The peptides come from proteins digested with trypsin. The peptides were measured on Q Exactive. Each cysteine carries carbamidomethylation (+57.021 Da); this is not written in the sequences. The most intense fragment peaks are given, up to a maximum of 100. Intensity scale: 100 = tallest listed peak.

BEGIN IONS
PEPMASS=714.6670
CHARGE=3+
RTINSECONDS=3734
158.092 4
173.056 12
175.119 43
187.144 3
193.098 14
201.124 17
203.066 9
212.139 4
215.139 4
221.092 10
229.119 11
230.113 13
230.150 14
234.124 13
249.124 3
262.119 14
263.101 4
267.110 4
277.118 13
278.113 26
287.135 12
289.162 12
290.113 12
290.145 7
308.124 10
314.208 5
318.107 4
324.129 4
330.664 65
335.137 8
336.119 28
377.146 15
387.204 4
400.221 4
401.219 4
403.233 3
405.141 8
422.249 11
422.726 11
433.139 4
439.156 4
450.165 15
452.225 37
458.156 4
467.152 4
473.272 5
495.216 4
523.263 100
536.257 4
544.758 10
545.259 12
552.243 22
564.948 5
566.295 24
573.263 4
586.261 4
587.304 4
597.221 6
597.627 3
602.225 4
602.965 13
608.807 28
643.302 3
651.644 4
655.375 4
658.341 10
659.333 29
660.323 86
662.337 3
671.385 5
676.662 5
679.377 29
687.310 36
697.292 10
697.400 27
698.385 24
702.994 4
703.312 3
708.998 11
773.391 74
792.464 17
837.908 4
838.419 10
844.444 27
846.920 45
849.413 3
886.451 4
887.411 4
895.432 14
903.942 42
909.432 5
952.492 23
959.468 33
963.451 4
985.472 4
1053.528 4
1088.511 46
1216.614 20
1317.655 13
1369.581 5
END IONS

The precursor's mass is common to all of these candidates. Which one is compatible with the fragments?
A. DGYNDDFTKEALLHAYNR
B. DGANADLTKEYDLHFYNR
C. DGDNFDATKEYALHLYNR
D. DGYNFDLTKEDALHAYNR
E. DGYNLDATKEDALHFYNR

Option: D; peptide: DGYNFDLTKEDALHAYNR.

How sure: 99%
Ion assignments:
y1+ 175.119
y2+ 289.162
y3+ 452.225
y4+ 523.263
y5+ 660.323
y5++ 330.664
y6++ 387.204
y7+ 844.444
y7++ 422.726
y8+ 959.468
y9+ 1088.511
y9++ 544.758
y10+ 1216.614
y10++ 608.807
y11+ 1317.655
y11++ 659.333
y14++ 846.920
y15++ 903.942
y15+++ 602.965
y16++ 985.472
b2+ 173.056
b3+ 336.119
b4+ 450.165
b12+ 1369.581
y1-NH3+ 158.092
y5-NH3+ 643.302
y14-H2O++ 837.908
y15-NH3++ 895.432
b3-H2O+ 318.107
b4-NH3+ 433.139
a3+ 308.124
parent-NH3+++ 708.998
internal LT-CO 187.144
internal GY-CO 193.098
internal DL-CO 201.124
internal TK-H2O 212.139
internal LT 215.139
internal GY 221.092
internal DL 229.119
internal TK 230.150
internal NF-CO 234.124
internal NF 262.119
internal FD 263.101
internal YN 278.113
internal GYN 335.137
internal NFD 377.146
y9++ M+1 545.259
Probable second peptide in the scan: SDDGTCILYIDR (2+), giving b2+ 203.066, y2+ 290.145, y3+ 403.233, y4+ 566.295, y5+ 679.377, y6+ 792.464, y7+ 952.492